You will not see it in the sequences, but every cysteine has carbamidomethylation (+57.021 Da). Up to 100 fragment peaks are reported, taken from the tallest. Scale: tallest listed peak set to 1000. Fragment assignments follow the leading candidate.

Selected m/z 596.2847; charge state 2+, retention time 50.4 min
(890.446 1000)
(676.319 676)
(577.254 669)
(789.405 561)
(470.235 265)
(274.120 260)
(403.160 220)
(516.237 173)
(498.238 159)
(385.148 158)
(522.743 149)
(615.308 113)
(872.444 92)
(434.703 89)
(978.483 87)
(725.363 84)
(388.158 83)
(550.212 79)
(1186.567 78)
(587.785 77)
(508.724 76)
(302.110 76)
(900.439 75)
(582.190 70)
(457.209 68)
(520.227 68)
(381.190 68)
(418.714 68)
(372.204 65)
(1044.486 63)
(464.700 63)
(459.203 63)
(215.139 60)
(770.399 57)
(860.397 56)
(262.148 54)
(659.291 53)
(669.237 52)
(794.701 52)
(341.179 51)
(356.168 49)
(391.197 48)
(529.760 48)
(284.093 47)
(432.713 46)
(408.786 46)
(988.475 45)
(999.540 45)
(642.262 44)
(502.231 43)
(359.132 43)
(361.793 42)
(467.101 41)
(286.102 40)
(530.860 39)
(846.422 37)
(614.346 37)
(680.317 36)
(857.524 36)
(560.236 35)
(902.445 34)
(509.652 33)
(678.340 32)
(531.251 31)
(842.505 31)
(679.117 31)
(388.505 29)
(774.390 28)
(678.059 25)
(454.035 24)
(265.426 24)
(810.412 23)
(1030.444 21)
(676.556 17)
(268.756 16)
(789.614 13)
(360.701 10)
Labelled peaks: {"262.148": "y2 +SR", "391.197": "y3 +E", "520.227": "y4 +E", "577.254": "y5 +G", "676.319": "y6 +V", "789.405": "y7 +L", "890.446": "y8 +T", "302.110": "b2 +DW", "403.160": "b3 +T", "516.237": "b4 +L", "615.308": "b5 +V", "502.231": "y4-H2O", "560.236": "y5-NH3", "659.291": "y6-NH3", "872.444": "y8-H2O", "529.760": "y9-H2O 2+", "385.148": "b3-H2O", "498.238": "b4-H2O", "274.120": "a2", "215.139": "int. TL"}
Suggested sequence: DWTLVGEESR - firm, 99%
Elemental formula: C51H78N14O19
Theoretical neutral mass: 1190.5568 Da
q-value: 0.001
Peptide ends: one end was not made by the enzyme
Stretches of unproven order: D1-W2, S9-R10

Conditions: The protease used was trypsin. Run on timsTOF Pro.